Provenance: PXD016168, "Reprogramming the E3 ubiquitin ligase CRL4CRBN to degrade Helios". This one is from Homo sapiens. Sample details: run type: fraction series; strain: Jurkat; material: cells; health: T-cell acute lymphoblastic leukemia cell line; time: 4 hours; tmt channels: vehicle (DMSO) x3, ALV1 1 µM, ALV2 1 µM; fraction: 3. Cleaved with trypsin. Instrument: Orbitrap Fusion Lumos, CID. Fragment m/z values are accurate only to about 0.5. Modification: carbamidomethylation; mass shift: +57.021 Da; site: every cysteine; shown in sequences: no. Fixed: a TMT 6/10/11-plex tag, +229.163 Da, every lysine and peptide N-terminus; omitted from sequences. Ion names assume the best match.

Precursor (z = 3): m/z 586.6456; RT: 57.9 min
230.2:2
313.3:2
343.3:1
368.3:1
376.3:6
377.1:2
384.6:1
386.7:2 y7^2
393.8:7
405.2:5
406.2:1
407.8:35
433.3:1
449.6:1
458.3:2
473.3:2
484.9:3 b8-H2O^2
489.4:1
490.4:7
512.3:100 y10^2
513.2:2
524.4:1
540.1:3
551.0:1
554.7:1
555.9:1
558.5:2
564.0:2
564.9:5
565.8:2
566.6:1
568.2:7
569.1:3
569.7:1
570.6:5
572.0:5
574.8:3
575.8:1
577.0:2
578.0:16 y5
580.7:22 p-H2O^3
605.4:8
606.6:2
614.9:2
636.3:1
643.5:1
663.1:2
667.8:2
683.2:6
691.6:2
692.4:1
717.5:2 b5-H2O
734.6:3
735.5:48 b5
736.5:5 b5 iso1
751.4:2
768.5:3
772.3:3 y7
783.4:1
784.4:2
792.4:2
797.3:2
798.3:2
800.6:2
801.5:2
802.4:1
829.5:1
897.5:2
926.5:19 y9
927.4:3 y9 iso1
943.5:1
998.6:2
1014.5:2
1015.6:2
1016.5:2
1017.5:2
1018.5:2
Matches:
#1 LPPPTPPGPPGDACR 0.98
PTMs: only the fixed ones; Matched intensity: 54%; Protein match: Protein lin-37 homolog (LIN37, Q96GY3); Species: Homo sapiens